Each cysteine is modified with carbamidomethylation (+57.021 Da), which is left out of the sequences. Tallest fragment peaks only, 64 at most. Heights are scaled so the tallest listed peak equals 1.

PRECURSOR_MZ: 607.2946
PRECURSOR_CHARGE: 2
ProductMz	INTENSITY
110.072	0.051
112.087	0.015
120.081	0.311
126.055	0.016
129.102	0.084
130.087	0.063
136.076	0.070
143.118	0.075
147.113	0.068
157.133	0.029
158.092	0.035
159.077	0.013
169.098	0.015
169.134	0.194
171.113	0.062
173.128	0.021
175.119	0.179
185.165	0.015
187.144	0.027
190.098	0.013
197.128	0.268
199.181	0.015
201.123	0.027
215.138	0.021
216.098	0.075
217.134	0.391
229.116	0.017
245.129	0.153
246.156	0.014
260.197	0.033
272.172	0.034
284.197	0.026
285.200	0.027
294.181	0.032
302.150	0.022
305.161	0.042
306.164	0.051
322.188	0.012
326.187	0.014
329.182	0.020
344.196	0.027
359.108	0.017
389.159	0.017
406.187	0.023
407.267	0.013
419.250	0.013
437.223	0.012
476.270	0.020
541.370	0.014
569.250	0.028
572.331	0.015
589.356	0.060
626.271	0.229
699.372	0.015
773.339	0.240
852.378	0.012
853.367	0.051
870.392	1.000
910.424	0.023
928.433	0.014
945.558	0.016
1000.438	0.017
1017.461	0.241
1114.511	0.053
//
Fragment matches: 112.087 Imm-R-NH3 | 120.081 Imm-F | 136.076 Imm-Y | 158.092 y1-NH3 | 169.134 a2 | 175.119 y1 | 197.128 b2 | 217.134 internal-PF-CO | 245.129 internal-PF | 246.156 y2 | 302.150 internal-PFG | 326.187 b3-H2O | 344.196 b3 | 389.159 y3-NH3 | 406.187 y3 | 569.250 y4 | 626.271 y5 | 773.339 y6 | 853.367 y7-NH3 | 870.392 y7 | 1000.438 y8-NH3 | 1017.461 y8 | 1114.511 y9
Sequence: VPFPFGYCAR, almost certain, 99%
Matched intensity: 75%
Backbone bonds with an ion: 9 of 9
Measured neutral mass: 1212.575 Da

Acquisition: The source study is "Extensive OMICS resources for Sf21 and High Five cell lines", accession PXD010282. The study's record names Spodoptera frugiperda and Trichoplusia ni. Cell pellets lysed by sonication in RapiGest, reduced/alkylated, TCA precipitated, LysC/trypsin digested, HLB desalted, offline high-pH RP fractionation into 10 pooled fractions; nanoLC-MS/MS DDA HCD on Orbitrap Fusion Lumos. Conditions of this sample: strain: Sf21; material: cells; extract: tryptic peptides, high pH reversed-phase prefractionated; method: MaxQuant Andromeda peak list, HCD FTMS. Enzyme: trypsin. Fragment m/z values are singly charged equivalents where a charge could be assigned, and as recorded otherwise.